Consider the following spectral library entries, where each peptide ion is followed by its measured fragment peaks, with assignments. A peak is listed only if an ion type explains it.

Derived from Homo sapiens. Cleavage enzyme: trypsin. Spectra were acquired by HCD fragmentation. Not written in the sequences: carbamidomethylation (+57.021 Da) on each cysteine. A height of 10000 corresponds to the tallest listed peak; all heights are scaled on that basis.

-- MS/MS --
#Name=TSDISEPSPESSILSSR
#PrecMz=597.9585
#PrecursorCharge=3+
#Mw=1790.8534
# Mass;abundance;ion
102.055;1736;Imm-E
157.097;1807;int PS-CO
161.092;2157;a2
175.119;5625;y1
185.092;1903;int PS
189.087;2158;b2
199.108;4050;int EP-CO
201.124;4875;int IS
227.102;5298;int EP
229.118;2656;int DI
286.104;2529;b3-H2O
296.125;1534;int SEP-H2O
304.114;4541;b3
314.134;2227;int SEP
349.183;3721;y3
462.268;8091;y4
488.260;2961;y9^2+
575.351;2700;y5
662.387;3237;y6
749.415;10000;y7
878.457;3936;y8
975.512;5483;y9
Conf.: 0.99